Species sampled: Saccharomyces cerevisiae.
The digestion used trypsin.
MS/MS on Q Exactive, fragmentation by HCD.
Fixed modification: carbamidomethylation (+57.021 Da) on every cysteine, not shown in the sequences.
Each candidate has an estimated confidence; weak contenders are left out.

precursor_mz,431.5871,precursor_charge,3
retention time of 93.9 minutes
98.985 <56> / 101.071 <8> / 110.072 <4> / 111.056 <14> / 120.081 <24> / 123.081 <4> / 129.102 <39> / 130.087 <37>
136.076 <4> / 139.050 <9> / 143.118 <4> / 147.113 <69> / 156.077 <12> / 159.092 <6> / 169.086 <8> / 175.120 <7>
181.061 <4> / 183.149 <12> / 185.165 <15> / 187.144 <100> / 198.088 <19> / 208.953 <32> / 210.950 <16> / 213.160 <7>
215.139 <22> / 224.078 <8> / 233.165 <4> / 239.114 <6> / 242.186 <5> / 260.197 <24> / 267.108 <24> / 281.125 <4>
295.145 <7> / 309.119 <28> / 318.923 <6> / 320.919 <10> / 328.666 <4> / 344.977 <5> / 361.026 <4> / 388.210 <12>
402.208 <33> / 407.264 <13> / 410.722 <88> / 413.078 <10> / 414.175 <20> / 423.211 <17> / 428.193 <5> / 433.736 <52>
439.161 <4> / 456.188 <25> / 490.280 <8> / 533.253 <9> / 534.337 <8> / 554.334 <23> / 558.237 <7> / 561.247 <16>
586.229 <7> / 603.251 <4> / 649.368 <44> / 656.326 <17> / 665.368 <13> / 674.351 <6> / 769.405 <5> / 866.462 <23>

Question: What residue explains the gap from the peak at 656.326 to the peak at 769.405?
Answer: The gap amounts to 113.079; the matching residue is leucine or isoleucine (L/I) at residue mass 113.084.

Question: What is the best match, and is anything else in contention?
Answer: {"TLVIPIGHWTR": "99%"}

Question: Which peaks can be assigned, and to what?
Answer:
  110.072 immonium H
  159.092 immonium W
  175.120 y1
  187.144 a2
  215.139 b2
  328.666 y5(2+)
  433.736 y7(2+)
  490.280 y8(2+)
  656.326 y5
  769.405 y6
  866.462 y7

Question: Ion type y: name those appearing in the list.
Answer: y1, y5, y6, y7 and y8.

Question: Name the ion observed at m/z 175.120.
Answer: The annotation at m/z 175.120 is y1, which stands for the last residue (R), charge 1+.

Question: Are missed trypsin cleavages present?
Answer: None.